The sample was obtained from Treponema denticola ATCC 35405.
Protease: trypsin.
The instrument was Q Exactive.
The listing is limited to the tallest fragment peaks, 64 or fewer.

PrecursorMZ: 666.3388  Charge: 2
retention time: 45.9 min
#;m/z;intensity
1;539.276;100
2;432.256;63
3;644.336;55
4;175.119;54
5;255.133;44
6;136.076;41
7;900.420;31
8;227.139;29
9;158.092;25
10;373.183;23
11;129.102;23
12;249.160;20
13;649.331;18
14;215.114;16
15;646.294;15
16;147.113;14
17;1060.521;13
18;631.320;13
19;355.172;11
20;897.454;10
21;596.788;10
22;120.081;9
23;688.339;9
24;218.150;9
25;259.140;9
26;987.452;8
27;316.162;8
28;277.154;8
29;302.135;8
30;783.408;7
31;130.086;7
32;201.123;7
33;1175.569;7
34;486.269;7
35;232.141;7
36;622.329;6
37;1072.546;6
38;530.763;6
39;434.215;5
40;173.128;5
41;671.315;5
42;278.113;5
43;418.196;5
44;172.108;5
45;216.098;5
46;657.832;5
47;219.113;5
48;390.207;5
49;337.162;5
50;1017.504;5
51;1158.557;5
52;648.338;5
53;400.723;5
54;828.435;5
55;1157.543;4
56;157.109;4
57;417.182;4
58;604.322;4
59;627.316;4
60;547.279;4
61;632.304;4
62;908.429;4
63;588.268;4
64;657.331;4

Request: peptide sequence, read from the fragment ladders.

Charge 2+ and m/z 666.3388 put the neutral mass of the precursor at 1330.663 Da.

y series from the C-terminal end, starting value H2O + H+ (19.018):
y1 175.119: +156.101 = R
y2 232.141: +57.022 = G
y4 432.256: +200.115 = a gap that could be L/I + S, or T + V
y5 547.279: +115.023 = D
y6 644.336: +97.057 = P
MH+ minus the last y ion: 687.33 = a gap (residues unknown)

Stepping through the b ions from the N-terminus, beginning from a proton (1.007):
b(n) 255.133: +254.126 = a gap (residues unknown)
b(n) 418.196: +163.063 = Y
b(n) 688.339: +270.143 = a gap that could be N + R
b(n) 900.420: +212.081 = a gap that could be D + P
b(n) 987.452: +87.032 = S
What remains between the final b ion and the whole peptide (MH+, less water)? 326.21 = a gap (residues unknown)

Joining the ladders at b 987.452 and y 232.141: 113.08 = L/I

From these steps alone: <gap 254.126>Y<gap 270.143>PDSLGR. L stands for leucine or isoleucine, which have the same mass.

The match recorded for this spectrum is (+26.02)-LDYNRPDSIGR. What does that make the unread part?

254.126: (+26.02)-LD, 254.127 by calculation
270.143: NR, 270.144 by calculation
Calculated mass 1330.663 Da; observed 1330.663 Da.

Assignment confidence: probable, 90%
Ions assigned:
| m/z | ion |
|---|---|
| 136.076 | imm(Y) |
| 157.109 | y1-18 |
| 158.092 | y1-17 |
| 173.128 | internal-SI-28 |
| 175.119 | y1 |
| 201.123 | internal-SI |
| 215.114 | y2-17 |
| 227.139 | a2 |
| 232.141 | y2 |
| 255.133 | b2 |
| 278.113 | internal-YN |
| 400.723 | y7^2+ |
| 418.196 | b3 |
| 432.256 | y4 |
| 434.215 | internal-YNR |
| 530.763 | y9-17^2+ |
| 539.276 | y9^2+ |
| 547.279 | y5 |
| 588.268 | y10-17^2+ |
| 596.788 | y10^2+ |
| 627.316 | y6-17 |
| 644.336 | y6 |
| 657.331 | prec-18^2+ |
| 657.832 | prec-17^2+ |
| 671.315 | b5-17 |
| 688.339 | b5 |
| 783.408 | y7-17 |
| 897.454 | y8-17 |
| 900.420 | b7 |
| 987.452 | b8 |
| 1060.521 | y9-17 |